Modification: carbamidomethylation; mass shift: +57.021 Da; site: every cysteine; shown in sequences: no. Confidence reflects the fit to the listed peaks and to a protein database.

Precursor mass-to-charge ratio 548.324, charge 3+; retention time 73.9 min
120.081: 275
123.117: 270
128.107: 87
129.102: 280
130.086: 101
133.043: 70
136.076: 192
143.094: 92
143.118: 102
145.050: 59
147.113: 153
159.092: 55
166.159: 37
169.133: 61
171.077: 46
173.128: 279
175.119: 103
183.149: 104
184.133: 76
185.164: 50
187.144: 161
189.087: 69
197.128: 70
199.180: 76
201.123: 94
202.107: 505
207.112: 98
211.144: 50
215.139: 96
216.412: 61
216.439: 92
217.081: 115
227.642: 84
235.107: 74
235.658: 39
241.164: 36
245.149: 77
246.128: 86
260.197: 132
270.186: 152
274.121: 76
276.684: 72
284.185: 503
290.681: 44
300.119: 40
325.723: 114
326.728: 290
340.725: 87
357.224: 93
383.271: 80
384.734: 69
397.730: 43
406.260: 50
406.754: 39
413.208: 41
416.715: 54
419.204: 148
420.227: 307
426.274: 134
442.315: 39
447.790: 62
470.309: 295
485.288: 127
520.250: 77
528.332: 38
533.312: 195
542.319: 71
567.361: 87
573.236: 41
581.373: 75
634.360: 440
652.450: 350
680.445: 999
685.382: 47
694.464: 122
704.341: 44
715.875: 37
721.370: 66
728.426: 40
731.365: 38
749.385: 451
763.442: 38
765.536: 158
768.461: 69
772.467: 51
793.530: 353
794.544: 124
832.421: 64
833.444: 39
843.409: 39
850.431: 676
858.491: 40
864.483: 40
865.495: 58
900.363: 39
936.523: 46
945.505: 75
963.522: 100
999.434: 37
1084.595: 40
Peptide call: VTRLPLLTDTLCLK
Reliability: confident
Not ruled out: none in contention
Modified residues: only the fixed ones | Theoretical neutral mass: 1641.9488 Da | Cleavages seen: 12 of 13 | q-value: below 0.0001 | Protein: Rho guanine nucleotide exchange factor 16 (Arhgef16, Q3U5C8) | Residues: 431-444 | Organism: Mus musculus | Stretches of unproven order: V1-T2
Marked peaks: 129.102 (y1-18) | 130.086 (y1-17) | 133.043 (immonium C(cam)) | 147.113 (y1) | 173.128 (a2) | 183.149 (LP-28 internal) | 187.144 (LT-28 internal) | 189.087 (TD-28 internal) | 197.128 (LT-18 internal) | 201.123 (b2) | 211.144 (LP internal) | 215.139 (LT internal) | 217.081 (TD internal) | 235.658 (b4^2) | 246.128 (LC-28 internal) | 260.197 (y2) | 274.121 (LC internal) | 284.185 (b5^2) | 340.725 (b6^2) | 357.224 (b3) | 416.715 (y7-18^2) | 420.227 (y3) | 442.315 (a4) | 447.790 (b8^2) | 470.309 (b4) | 533.312 (y4) | 542.319 (p-18^3) | 567.361 (b5) | 634.360 (y5) | 652.450 (a6) | 680.445 (b6) | 749.385 (y6) | 763.442 (y13-18^2) | 765.536 (a7) | 793.530 (b7) | 832.421 (y7-18) | 850.431 (y7) | 945.505 (y8-18) | 963.522 (y8)

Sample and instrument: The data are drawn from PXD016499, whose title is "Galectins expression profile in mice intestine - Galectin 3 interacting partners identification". The material is from Mus musculus. Conditions of this sample: strain: C57BL/6; material: jejunum enterocytes. Protease for the digest: trypsin. Precursors were fragmented using HCD.